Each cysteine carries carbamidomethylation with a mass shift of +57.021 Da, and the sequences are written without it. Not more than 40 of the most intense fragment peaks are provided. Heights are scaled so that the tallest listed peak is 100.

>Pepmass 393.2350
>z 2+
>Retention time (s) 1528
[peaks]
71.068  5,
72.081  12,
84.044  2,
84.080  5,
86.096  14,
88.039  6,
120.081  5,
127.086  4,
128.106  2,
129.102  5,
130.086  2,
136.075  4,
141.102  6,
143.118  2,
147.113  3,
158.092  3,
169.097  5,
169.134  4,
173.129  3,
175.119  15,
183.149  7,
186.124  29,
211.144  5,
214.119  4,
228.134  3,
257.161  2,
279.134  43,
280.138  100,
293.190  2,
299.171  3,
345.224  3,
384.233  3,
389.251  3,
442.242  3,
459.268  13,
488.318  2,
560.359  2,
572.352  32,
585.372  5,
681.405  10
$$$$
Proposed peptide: NVLNAVR (almost certain)
Modifications: none | Elemental formula: C33H60N12O10 | Intensity explained: 36% | Cleavages seen: 4 of 6 | Residues the ladder does not order: N1-V2, A5-V6
Annotated peaks:
175.119 → y1
345.224 → y3
459.268 → y4
572.352 → y5
214.119 → b2
158.092 → y1-NH3
257.161 → y2-NH3
442.242 → y4-NH3
186.124 → a2
384.233 → precursor-H2O^2
299.171 → internal LNA
72.081 → immonium V
86.096 → immonium L/I

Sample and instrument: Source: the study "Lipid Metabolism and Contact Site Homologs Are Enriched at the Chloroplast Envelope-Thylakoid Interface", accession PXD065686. Sample source (organism): Lathyrus oleraceus. Conditions of this sample: material: chloroplast membrane fraction; extract: sucrose gradient membrane fraction, in-gel tryptic digest. Peptides were produced with trypsin as the protease. Data acquired on Orbitrap Eclipse.